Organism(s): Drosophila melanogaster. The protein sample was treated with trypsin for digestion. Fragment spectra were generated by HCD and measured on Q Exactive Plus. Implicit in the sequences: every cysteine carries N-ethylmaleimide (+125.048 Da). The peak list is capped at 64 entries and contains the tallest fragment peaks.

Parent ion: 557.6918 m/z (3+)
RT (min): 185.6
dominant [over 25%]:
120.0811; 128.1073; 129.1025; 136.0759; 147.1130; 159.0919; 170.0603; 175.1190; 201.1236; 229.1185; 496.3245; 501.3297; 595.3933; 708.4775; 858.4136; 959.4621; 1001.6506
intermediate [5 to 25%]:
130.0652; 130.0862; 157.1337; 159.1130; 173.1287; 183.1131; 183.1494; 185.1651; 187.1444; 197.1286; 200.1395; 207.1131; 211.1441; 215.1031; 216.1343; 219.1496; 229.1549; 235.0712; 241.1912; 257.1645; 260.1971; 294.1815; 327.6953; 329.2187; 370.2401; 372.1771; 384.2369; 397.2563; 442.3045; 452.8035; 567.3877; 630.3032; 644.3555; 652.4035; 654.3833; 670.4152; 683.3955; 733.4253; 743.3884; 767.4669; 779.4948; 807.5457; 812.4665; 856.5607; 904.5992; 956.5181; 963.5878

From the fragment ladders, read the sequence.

Neutral precursor mass: 1670.054 Da, from m/z 557.6918 at charge 3+.

In the y series, reading runs from the C-terminus and begins at water plus a proton (19.018):
y1 147.1130: +128.0952 = K
y2 260.1971: +113.0841 = L/I
y3 397.2563: +137.0592 = H
y4 496.3245: +99.0682 = V
y5 595.3933: +99.0688 = V
y6 708.4775: +113.0842 = L/I
y7 807.5457: +99.0682 = V
y8 904.5992: +97.0535 = P
y9 1001.6506: +97.0514 = P
Final y -> MH+: 669.41 = residues not identified by this step

b ladder (N-terminus first), start = proton (1.007):
b2 229.1185: +228.1112 = possibly D + L/I, or E + V, or M + P (order not shown)
b 670.4152: +441.2967 = residues not identified by this step
b 767.4669: +97.0517 = P
b 963.5878: +196.1209 = possibly P + V (order not shown)

Result: [gap 228.1112][gap 441.2967]PPVLVVHLK, incomplete where a mass is shown. Each L may be isoleucine.

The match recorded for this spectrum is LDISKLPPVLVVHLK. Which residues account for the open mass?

228.1112 Da is LD, whose residues add up to 228.111.
441.2967 Da is ISKL, whose residues add up to 441.295.
Peptide mass: 1670.049 Da (calculated).

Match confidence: very high, 99%
What each peak is: [(147.1130, "y1"), (260.1971, "y2"), (397.2563, "y3"), (496.3245, "y4"), (595.3933, "y5"), (708.4775, "y6"), (807.5457, "y7"), (904.5992, "y8"), (452.8035, "y8++"), (1001.6506, "y9"), (501.3297, "y9++"), (779.4948, "y14++"), (229.1185, "b2"), (670.4152, "b6"), (767.4669, "b7"), (384.2369, "b7++"), (963.5878, "b9"), (129.1025, "y1-H2O"), (130.0862, "y1-NH3"), (652.4035, "b6-H2O"), (201.1236, "a2"), (294.1815, "int(PPV)"), (329.2187, "int(ISK)"), (442.3045, "int(ISKL)")]